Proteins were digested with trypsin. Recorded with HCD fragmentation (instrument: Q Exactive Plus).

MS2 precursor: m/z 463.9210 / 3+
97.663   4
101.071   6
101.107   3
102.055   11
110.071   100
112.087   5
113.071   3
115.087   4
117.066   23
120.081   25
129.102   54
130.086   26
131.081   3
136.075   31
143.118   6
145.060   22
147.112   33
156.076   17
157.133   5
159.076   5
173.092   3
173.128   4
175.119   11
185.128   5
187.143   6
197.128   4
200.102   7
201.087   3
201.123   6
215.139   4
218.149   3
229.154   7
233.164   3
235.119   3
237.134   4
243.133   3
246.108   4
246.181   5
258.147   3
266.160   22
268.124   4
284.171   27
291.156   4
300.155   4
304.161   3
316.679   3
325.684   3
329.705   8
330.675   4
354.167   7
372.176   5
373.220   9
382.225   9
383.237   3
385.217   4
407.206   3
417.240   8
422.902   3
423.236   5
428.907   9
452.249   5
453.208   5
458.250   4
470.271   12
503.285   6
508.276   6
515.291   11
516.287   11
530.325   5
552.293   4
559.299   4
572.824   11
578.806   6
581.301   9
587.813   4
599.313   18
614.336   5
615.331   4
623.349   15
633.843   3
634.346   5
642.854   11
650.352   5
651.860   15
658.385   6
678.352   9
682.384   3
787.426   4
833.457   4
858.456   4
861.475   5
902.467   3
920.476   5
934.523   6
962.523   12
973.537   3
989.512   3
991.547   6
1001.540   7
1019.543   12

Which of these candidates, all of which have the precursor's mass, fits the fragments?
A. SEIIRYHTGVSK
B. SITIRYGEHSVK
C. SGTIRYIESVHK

SGTIRYIESVHK, listed as C.

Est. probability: 99%
Peak annotations: 101.107 is immonium K; 102.055 is immonium E; 110.071 is immonium H; 112.087 is immonium R-NH3; 117.066 is a(2)+; 129.102 is y(1)-H2O+; 130.086 is y(1)-NH3+; 131.081 is int. GT-CO; 136.075 is immonium Y; 145.060 is b(2)+; 147.112 is y(1)+; 159.076 is int. GT; 187.143 is int. TI-CO; 197.128 is int. TI-H2O; 215.139 is int. TI; 237.134 is int. VH; 243.133 is int. IE; 246.108 is b(3)+; 258.147 is b(5)++; 266.160 is y(2)-H2O+; 284.171 is y(2)+; 291.156 is y(5)-H2O++; 330.675 is b(6)-H2O++; 383.237 is y(3)+; 453.208 is int. ESVH; 470.271 is y(4)+; 515.291 is b(5)+; 516.287 is y(8)++; 572.824 is y(9)++; 581.301 is y(5)-H2O+; 599.313 is y(5)+; 614.336 is y(10)-H2O++; 623.349 is y(10)++; 642.854 is y(11)-H2O++; 651.860 is y(11)++; 678.352 is b(6)+; 902.467 is b(8)-H2O+; 920.476 is b(8)+; 989.512 is b(9)-H2O+
Probably mixed in: HPHYAEGALLER, charge 3, m/z 464.91; its peaks: 175.119 is y(1)+; 235.119 is b(2)+; 304.161 is y(2)+; 372.176 is b(3)+; 530.325 is y(4)+; 658.385 is y(6)+; 787.426 is y(7)+